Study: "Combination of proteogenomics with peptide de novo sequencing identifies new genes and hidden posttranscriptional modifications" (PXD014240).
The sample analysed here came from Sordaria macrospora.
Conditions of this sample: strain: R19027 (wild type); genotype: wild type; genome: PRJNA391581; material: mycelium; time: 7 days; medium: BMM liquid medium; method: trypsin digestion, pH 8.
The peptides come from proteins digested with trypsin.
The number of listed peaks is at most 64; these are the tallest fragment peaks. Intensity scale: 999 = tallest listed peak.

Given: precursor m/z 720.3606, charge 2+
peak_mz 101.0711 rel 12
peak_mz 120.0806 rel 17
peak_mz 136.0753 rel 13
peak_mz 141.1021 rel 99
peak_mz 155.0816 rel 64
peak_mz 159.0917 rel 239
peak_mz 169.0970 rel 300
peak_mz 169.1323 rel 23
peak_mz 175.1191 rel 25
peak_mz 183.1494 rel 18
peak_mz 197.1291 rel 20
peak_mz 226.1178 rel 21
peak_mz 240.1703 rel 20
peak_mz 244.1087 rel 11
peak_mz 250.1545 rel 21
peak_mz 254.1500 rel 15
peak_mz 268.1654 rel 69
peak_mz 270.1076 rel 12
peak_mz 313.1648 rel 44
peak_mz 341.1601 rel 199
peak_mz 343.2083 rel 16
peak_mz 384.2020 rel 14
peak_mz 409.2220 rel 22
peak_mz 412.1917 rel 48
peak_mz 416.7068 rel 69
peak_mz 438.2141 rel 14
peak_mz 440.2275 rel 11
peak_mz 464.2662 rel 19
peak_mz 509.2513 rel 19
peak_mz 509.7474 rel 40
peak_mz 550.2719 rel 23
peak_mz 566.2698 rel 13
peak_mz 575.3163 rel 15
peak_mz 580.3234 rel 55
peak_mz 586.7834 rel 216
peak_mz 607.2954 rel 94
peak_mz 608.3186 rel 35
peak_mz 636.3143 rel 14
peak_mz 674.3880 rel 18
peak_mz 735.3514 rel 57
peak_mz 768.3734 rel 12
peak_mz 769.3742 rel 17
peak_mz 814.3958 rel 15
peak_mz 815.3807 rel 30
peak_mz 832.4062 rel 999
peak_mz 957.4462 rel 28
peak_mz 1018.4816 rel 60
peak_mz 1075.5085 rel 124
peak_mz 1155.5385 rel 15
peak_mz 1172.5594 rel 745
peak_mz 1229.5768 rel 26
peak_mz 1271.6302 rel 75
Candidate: APVPGWPQGGGNFR (confidence 99%)
Molecular formula: C66H94N20O17 | Calculated monoisotopic mass: 1438.7106 Da | Mass error: -2.7 ppm | Cleavages seen: 9 of 13 | Protein match: Glycoside hydrolase family 76 protein (SMACR_00173, A0A8S8ZCU4) | Precursor neutral mass: 1438.707 Da | Residues whose order the peaks leave open: A1-P2, G10-F13
Peak labels:
m/z 101.0711: imm(Q)
m/z 120.0806: imm(F)
m/z 141.1021: a2
m/z 155.0816: PG internal
m/z 159.0917: imm(W)
m/z 169.0970: b2
m/z 169.1323: PV-CO internal
m/z 175.1191: y1
m/z 197.1291: PV internal
m/z 226.1178: PQ internal
m/z 240.1703: a3
m/z 244.1087: GW internal
m/z 250.1545: b3-H2O
m/z 254.1500: VPG internal
m/z 268.1654: b3
m/z 341.1601: PGW internal
m/z 416.7068: y8^2+
m/z 438.2141: PGWP internal
m/z 440.2275: VPGW internal
m/z 509.7474: y9^2+
m/z 550.2719: y5
m/z 566.2698: PGWPQ internal
m/z 580.3234: a6
m/z 586.7834: y11^2+
m/z 607.2954: y6
m/z 608.3186: b6
m/z 636.3143: y12^2+
m/z 735.3514: y7
m/z 815.3807: y8-NH3
m/z 832.4062: y8
m/z 1018.4816: y9
m/z 1075.5085: y10
m/z 1155.5385: y11-NH3
m/z 1172.5594: y11
m/z 1271.6302: y12